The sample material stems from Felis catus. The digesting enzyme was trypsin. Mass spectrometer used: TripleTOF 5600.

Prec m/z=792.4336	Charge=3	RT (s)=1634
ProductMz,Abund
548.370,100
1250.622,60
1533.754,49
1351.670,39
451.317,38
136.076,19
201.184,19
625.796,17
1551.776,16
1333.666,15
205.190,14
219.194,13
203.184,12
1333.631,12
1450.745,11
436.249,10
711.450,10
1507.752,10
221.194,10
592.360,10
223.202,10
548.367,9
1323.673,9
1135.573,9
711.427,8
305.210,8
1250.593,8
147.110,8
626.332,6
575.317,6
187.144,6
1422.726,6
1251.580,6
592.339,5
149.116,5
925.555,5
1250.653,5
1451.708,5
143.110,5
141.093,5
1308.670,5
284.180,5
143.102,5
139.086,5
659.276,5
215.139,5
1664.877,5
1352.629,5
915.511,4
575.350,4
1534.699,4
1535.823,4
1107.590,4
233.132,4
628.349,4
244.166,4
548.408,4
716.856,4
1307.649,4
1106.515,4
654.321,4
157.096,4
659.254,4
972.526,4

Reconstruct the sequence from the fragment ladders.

Charge 3+ and m/z 792.4336 put the neutral mass of the precursor at 2374.279 Da.

y series, read from the C-terminus, starting from water plus a proton (19.018):
y1 451.317: +432.299 = K(+304.21)
y2 548.370: +97.053 = P
y3 711.427: +163.057 = Y
y5 925.555: +214.128 = tentatively L/I + T, order unknown
From the last y ion to the whole peptide (MH+): 1449.73 = a gap, left open

b fragments, read from the N-terminus, starting with one proton (1.007):
b1 436.249: +435.242 = M with the terminal +304.21
b2 592.360: +156.111 = R
b ion 915.511: +323.151 = tentatively H + W, order unknown
b ion 972.526: +57.015 = G
b ion 1135.573: +163.047 = Y
b ion 1551.776: +416.203 = a gap, left open
b ion 1664.877: +113.101 = L/I
Remaining mass between the last b ion and MH+ - H2O: 692.40 = a gap, left open

The complement of y 925.555 lies 315.17 from b 1135.573: a gap, left open
The complement of y 925.555 lies 101.04 from b 1551.776: T

Result: [iTRAQ8plex]-MR[323.151 Da]GY[315.17 Da]TLYPK[iTRAQ8plex], incomplete where a mass is shown. Each L may be isoleucine.

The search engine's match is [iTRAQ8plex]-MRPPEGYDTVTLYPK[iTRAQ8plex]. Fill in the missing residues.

- PPE: calculated 323.148, observed 323.151
- DTV: calculated 315.143, observed 315.17
Peptide mass: 2374.282 Da (calculated).

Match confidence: 0.99
Peak annotations:
| m/z | ion |
|---|---|
| 548.370 | y2 |
| 1250.622 | b8 |
| 1533.754 | b11-H2O |
| 1351.670 | b9 |
| 451.317 | y1 |
| 136.076 | Imm-Y |
| 1551.776 | b11 |
| 1333.666 | b9-H2O |
| 1450.745 | b10 |
| 436.249 | b1 |
| 592.360 | b2 |
| 1323.673 | a9 |
| 1135.573 | b7 |
| 711.427 | y3 |
| 575.317 | b2-NH3 |
| 187.144 | int TL-CO |
| 925.555 | y5 |
| 215.139 | int TL |
| 1664.877 | b12 |
| 915.511 | b5 |
| 1107.590 | a7 |
| 716.856 | b10-H2O++ |
| 972.526 | b6 |